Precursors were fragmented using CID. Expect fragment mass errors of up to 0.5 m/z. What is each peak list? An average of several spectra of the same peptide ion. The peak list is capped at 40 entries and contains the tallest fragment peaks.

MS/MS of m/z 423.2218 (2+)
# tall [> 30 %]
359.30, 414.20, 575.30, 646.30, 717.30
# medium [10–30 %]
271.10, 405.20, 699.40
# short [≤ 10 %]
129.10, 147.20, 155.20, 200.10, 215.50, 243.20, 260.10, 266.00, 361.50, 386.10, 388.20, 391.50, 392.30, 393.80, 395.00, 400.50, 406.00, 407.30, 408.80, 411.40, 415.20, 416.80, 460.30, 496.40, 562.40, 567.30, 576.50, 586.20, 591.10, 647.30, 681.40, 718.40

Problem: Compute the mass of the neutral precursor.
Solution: 844.429 Da, which is the difference m/z − 1.00728 multiplied by 2.

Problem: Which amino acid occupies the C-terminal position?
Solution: Lysine, symbol K.

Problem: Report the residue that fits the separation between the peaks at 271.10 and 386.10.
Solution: The spacing of 115.00 matches aspartate (D), whose residue mass is 115.03.

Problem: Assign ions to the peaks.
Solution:
147.20  y1
260.10  y2
460.30  y4
575.30  y5
646.30  y6
717.30  y7
359.30  y7^2
200.10  b3
271.10  b4
386.10  b5
586.20  b7
681.40  b8-H2O
699.40  b8 or y7-H2O
414.20  precursor-H2O^2
647.30  y6 13C
718.40  y7 13C

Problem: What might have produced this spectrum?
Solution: GAAADEALK, high

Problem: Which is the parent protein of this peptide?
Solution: Large ribosomal subunit protein uL1m (mrpl1, Q9P6M9), residues 106 to 114.

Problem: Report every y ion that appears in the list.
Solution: y1, y2, y4, y5, y6 and y7.

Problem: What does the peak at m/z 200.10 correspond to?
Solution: That peak, m/z 200.10, is b3: the first 3 residues (GAA), charge 1+.